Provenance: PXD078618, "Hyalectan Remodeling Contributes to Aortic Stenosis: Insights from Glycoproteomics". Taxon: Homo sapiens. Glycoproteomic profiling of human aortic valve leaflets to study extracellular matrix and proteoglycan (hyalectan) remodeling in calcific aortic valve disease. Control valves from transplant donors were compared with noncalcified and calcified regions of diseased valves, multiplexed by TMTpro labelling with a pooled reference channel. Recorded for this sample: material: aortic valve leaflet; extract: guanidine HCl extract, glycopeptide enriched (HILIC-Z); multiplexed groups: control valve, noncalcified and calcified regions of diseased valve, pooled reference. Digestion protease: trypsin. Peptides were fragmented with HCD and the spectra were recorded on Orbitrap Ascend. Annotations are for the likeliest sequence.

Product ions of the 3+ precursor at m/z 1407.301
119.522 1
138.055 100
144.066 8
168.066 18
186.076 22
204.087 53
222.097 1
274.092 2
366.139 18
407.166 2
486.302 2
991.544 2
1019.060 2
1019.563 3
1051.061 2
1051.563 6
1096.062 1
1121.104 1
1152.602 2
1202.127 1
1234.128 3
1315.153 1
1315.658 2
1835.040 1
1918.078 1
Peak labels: none
Suggested sequence: unknown
Neutral mass: 4218.881 Da